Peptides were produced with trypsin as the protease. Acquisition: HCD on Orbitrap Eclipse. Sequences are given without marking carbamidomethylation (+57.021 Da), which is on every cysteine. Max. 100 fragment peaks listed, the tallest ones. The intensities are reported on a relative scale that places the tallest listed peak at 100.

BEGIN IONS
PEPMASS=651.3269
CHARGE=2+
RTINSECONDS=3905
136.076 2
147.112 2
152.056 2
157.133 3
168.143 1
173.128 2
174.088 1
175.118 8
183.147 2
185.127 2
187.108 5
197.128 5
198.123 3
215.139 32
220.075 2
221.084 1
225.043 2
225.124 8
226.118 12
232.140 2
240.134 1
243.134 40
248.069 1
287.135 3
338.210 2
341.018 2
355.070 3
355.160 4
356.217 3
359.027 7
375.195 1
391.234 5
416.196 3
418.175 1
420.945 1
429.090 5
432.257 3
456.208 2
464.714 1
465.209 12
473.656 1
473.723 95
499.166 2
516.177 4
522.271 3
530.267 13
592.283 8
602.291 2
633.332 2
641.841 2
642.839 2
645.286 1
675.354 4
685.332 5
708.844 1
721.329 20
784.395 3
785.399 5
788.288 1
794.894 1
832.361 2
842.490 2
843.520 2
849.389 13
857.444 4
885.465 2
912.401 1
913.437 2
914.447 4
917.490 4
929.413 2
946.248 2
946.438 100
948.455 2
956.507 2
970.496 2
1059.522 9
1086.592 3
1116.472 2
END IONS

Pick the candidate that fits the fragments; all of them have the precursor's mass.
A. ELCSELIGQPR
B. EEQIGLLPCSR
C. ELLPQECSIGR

Option C: ELLPQECSIGR. Matched b and y ions: 4 for A, 1 for B and 12 for C.

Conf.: almost certain
Interpreted peaks:
mz,ion
175.118,y1
198.123,int PQ-CO
215.139,a2
220.075,int CS-CO
225.124,b2-H2O
226.118,int PQ
232.140,y2
243.134,b2
248.069,int CS
338.210,b3-H2O
355.160,int PQE
356.217,b3
416.196,y7-H2O++
418.175,int CSIG
432.257,y4
464.714,y8-H2O++
465.209,y8-NH3++
473.723,y8++
530.267,y9++
592.283,y5
721.329,y6
832.361,y7-NH3
849.389,y7
929.413,y8-NH3
946.438,y8
1059.522,y9